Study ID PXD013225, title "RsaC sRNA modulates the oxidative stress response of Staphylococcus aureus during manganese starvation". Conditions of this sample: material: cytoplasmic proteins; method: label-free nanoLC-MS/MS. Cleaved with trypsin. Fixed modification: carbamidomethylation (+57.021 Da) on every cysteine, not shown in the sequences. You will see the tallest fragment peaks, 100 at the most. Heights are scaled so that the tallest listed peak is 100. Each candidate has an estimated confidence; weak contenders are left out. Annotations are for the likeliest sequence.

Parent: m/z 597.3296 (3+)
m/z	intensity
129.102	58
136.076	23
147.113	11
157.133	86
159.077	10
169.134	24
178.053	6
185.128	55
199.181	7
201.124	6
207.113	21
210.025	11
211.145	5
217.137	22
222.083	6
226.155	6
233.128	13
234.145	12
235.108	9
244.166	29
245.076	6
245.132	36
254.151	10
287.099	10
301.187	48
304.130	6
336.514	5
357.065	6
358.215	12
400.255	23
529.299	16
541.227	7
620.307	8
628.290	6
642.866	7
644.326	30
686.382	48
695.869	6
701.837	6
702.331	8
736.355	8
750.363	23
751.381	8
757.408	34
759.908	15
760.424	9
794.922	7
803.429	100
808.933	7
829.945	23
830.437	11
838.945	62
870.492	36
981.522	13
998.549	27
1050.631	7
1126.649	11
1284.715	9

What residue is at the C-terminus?
K, that is, lysine.

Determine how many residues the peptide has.
17 residues in total.

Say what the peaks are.
y1 +K 147.113; y2 +P 244.166; y3 +G 301.187; y4 +V 400.255; y5 +E 529.299; y6 +D 644.326; y7 +L 757.408; y8 +L 870.492; y9 +Q 998.549; y10 +K 1126.649; y12 +GT 1284.715; y12++ 642.866; y13++ +S 686.382; y14++ +F 759.908; y15++ +S 803.429; y16++ +A 838.945; b2 +IA 185.128; b13++ 695.869; y1-H2O 129.102; y2-H2O 226.155; y9-NH3 981.522; y15-NH3++ 794.922; y16-H2O++ 829.945; y16-NH3++ 830.437; b3-H2O 254.151; a2 157.133; internal-AS 159.077; internal-SF-CO 207.113; internal-SF 235.108; internal-DE 245.076

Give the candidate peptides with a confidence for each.
IASFSGTKQLLDEVGPK
Certainty: firm, 99%
Other contenders: none in contention

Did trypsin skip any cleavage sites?
1, after K8.

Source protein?
Pyruvate carboxylase (pycA, A0A0H3JRU9), residues 505 to 521.

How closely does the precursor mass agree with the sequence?
The theoretical value, m/z 597.3280, yields a relative error of +2.7 ppm.

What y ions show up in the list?
y1, y2, y3, y4, y5, y6, y7, y8, y9, y10, y12, y13, y14, y15 and y16.